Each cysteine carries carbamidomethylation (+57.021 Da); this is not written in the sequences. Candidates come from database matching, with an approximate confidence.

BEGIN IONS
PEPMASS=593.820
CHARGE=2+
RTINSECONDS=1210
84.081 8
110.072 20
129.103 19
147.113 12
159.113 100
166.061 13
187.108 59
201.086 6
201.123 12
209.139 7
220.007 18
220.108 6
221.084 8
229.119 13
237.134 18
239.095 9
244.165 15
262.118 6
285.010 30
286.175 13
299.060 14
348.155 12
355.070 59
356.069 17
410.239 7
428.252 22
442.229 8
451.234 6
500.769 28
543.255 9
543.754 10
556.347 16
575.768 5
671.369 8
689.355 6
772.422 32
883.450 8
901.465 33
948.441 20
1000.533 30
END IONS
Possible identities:
- SVVETDKPSPK (0.99)
Calculated monoisotopic mass: 1185.6241 Da | Intensity explained: 60% | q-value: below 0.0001 | From protein: Ankyrin 2, isoform U (Ank2, M9MRX4) | Species: Drosophila melanogaster | Order not shown by the fragments: S1-V2, P8-S9
Ions assigned: y1 = 147.113 | y2 = 244.165 | y4 = 428.252 | y5 = 556.347 | y6 = 671.369 | y7 = 772.422 | y8 = 901.465 | y8++ = 451.234 | y9 = 1000.533 | y9++ = 500.769 | b2 = 187.108 | b3 = 286.175 | y1-H2O = 129.103 | y4-H2O = 410.239 | y8-H2O = 883.450 | y8-H2O++ = 442.229 | a2 = 159.113 | int VE-CO = 201.123 | int VE = 229.119 | imm. K-NH3 = 84.081

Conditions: Sample origin: Drosophila melanogaster. Conditions of this sample: material: flight muscle. Peptides were generated by digestion with trypsin. The spectra come from Q Exactive HF, and fragmentation was by HCD.